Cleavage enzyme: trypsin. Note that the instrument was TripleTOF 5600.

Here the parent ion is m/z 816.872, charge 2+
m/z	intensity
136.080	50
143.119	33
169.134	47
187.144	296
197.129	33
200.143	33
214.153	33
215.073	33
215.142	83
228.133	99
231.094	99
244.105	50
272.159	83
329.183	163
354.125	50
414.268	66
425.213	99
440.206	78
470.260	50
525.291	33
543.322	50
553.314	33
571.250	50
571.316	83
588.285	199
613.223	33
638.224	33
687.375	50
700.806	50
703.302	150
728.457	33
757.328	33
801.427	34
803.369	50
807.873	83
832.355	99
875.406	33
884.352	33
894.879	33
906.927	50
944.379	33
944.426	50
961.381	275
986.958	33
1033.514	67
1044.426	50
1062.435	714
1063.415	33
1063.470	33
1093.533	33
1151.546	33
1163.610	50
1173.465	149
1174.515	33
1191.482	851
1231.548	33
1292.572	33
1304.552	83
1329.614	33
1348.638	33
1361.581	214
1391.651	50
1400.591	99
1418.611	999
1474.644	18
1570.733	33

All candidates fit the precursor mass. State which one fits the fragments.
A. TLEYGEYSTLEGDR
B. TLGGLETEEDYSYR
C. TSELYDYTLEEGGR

Candidate B: TLGGLETEEDYSYR.

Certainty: very high
Interpreted peaks:
187.14	a2
197.13	b2-H2O
215.14	b2
228.13	internal LGG
272.16	b3
329.18	b4
425.21	y3
571.25	y4-NH3
571.32	b6
588.29	y4
700.81	y12-H2O 2+
703.30	y5
807.87	parent-H2O 2+
832.36	y6
944.38	y7-NH3
961.38	y7
1044.43	y8-H2O
1062.44	y8
1173.47	y9-H2O
1191.48	y9
1304.55	y10
1361.58	y11
1400.59	y12-H2O
1418.61	y12